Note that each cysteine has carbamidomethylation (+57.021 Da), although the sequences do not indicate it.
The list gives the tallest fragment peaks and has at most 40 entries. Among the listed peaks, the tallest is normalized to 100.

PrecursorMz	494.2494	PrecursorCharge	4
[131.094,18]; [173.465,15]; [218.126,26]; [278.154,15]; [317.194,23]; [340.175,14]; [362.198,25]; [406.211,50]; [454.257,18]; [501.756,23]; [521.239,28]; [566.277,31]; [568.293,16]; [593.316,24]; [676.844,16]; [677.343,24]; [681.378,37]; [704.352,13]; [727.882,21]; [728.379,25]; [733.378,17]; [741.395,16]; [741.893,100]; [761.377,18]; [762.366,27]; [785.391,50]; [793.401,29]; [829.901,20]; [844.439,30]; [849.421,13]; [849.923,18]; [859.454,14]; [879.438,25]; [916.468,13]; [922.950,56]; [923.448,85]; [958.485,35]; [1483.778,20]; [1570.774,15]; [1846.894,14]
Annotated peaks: z1 at 131.094 | z2 at 218.126 | c2 at 278.154 | z3 at 317.194 | c3 at 406.211 | z4 at 454.257 | c8 2+ at 501.756 | c4 at 521.239 | c9 2+ at 566.277 | z5 at 568.293 | c5 at 677.343 | z6 at 681.378 | c11 2+ at 704.352 | z12 2+ at 727.882 | z12 2+ isotope at 728.379 | c12 2+ at 761.377 | z13 2+ at 785.391 | c13 2+ at 829.901 | z7 at 844.439 | z14 2+ at 849.421 | z14 2+ isotope at 849.923 | c14 2+ at 879.438 | c15 2+ at 922.950 | c15 2+ isotope at 923.448
Peptide: LM[+15.9949]QDREVPEYLNHVSK [99%]
Elemental formula: C85H136N24O28S
Precursor mass error: +0.4 ppm
Matched intensity: 63%
Cleavages seen: 12 of 15
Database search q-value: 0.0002
Measured neutral mass: 1972.968 Da
Residues whose order the peaks leave open: L1-M2, E6-P8

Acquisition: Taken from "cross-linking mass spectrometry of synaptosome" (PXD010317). The biological material was derived from Mus musculus. Synaptosomes/microsomes isolated by sucrose-gradient centrifugation, cross-linked with 1 mM DSSO, reduced, alkylated, Lys-C/trypsin digested, SCX fractionated; C18 reversed-phase LC on Orbitrap with CID-MS2-MS3-ETD-MS2 acquisition. Experimental condition: run type: fraction series; strain: C57BL/6; material: hippocampus; extract: synaptosome fraction; treatment: DSSO cross-linking; fraction: SCX fraction 18. Cleavage enzyme: trypsin. Setup: LTQ Orbitrap Elite, ETD.